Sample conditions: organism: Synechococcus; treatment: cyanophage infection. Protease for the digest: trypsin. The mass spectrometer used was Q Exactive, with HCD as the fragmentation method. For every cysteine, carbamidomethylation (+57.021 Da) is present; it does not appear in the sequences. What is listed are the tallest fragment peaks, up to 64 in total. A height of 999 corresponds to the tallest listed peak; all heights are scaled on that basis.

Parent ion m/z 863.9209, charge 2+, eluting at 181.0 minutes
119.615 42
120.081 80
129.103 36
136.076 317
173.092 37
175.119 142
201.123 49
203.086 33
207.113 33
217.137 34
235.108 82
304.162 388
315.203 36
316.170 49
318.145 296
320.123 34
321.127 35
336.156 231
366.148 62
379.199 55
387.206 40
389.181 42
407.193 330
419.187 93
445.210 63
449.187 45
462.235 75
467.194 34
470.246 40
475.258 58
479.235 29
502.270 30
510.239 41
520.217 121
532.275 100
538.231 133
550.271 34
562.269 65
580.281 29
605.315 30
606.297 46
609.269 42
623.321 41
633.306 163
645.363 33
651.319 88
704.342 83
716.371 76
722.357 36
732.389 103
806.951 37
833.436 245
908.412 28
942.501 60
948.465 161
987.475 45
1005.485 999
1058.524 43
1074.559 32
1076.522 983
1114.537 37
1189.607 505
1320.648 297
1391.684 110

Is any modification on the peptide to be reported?
No modifications to list.

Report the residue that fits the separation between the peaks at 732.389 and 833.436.
The peaks are 101.047 apart, matching threonine (T) with residue mass 101.048.

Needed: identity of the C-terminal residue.
It is arginine (R).

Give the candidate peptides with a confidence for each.
ATYAMLAGDTSILDER, probability 99%

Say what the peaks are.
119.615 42 ?
120.081 80 ?
129.103 36 ?
136.076 317 imm. Y
173.092 37 b2
175.119 142 y1
201.123 49 internal SI
203.086 33 internal AM
207.113 33 internal YA-CO
217.137 34 ?
235.108 82 internal YA
304.162 388 y2
315.203 36 ?
316.170 49 internal AML
318.145 296 b3-H2O
320.123 34 ?
321.127 35 ?
336.156 231 b3
366.148 62 internal YAM
379.199 55 a4
387.206 40 internal AMLA
389.181 42 b4-H2O
407.193 330 b4
419.187 93 y3
445.210 63 ?
449.187 45 ?
462.235 75 ?
467.194 34 internal TYAM
470.246 40 ?
475.258 58 ?
479.235 29 internal YAML
502.270 30 ?
510.239 41 a5
520.217 121 b5-H2O
532.275 100 y4
538.231 133 b5
550.271 34 ?
562.269 65 ?
580.281 29 ?
605.315 30 ?
606.297 46 ?
609.269 42 ?
623.321 41 a6
633.306 163 b6-H2O
645.363 33 y5
651.319 88 b6
704.342 83 b7-H2O
716.371 76 ?
722.357 36 b7
732.389 103 y6
806.951 37 ?
833.436 245 y7
908.412 28 ?
942.501 60 ?
948.465 161 y8
987.475 45 y9-H2O
1005.485 999 y9
1058.524 43 ?
1074.559 32 ?
1076.522 983 y10
1114.537 37 ?
1189.607 505 y11
1320.648 297 y12
1391.684 110 y13

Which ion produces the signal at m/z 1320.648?
Peak at m/z 1320.648, assigned y12: the last 12 residues (MLAGDTSILDER), charge 1+.

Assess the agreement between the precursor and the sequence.
Taking 863.9195 as the calculated m/z, the error equals +1.7 ppm.

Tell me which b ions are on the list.
b2, b3, b4, b5, b6 and b7.

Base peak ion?
You are looking at y9 at m/z 1005.485, which corresponds to the last 9 residues (GDTSILDER), charge 1+.